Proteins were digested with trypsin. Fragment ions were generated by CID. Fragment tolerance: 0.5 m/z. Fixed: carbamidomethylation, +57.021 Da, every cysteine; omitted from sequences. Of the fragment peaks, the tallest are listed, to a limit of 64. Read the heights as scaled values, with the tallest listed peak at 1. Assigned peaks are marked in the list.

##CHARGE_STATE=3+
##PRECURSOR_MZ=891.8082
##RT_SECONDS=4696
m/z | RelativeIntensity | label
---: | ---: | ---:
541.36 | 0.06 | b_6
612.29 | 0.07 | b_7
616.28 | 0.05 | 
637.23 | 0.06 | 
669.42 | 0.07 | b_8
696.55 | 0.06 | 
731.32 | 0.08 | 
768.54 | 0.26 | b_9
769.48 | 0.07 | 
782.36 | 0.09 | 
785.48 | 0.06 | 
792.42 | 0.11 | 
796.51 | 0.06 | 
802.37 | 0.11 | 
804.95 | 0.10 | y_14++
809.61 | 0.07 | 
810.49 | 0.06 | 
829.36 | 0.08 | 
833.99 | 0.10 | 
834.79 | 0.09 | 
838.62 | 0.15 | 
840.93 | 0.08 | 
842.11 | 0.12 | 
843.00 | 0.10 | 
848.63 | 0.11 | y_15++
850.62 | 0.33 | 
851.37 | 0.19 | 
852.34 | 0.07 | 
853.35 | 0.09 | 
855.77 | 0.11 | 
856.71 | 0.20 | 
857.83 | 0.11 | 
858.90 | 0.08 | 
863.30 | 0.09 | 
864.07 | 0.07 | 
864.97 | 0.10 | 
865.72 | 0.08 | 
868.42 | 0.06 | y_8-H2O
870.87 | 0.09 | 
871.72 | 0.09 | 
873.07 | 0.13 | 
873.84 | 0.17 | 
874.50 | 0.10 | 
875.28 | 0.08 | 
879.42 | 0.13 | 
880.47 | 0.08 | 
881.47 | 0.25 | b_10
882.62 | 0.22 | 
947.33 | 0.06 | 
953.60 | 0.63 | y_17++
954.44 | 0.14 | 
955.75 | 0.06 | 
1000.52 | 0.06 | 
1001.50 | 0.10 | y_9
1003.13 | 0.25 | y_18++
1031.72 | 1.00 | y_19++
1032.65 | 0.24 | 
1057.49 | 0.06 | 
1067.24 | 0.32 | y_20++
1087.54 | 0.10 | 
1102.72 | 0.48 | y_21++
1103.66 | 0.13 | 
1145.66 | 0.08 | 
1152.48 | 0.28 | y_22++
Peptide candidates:
- ISGLVAAGVIPSPFEYADVVTTTTHK - fairly high
Chemical formula: C122H193N29O38; Calculated monoisotopic mass: 2672.4061 Da; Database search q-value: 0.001; Observed mass: 2672.403 Da; Termini: one end was not made by the enzyme